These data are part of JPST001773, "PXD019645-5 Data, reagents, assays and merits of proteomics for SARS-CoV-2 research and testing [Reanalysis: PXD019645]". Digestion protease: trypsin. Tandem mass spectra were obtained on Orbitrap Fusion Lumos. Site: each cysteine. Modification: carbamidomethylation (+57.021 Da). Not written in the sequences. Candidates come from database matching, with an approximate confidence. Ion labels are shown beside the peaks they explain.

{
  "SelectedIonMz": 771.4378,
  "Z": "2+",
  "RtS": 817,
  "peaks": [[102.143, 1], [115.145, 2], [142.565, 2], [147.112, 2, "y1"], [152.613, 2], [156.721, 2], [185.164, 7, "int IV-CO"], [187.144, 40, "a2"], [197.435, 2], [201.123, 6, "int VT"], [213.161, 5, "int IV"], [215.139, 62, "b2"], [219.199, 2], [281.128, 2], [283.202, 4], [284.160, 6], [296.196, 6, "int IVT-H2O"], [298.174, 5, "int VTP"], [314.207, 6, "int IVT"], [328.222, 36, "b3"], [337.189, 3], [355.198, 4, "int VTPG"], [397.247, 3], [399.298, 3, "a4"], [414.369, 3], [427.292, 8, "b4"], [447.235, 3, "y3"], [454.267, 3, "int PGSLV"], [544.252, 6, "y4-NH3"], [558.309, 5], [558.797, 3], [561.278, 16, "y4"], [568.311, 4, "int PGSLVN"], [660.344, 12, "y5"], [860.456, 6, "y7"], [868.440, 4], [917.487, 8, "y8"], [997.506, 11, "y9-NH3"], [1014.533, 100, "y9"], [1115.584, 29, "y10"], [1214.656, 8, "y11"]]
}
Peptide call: TLIVTPGSLVNNWK (99%)
PTMs: none | Molecular formula: C71H116N18O20 | Theoretical neutral mass: 1540.8613 Da | Mass error: -0.2 ppm | Bond coverage: 10 of 13 | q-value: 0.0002 | Observed mass: 1540.861 Da | Order taken from the database: T1-L2, S8-L9, N12-W13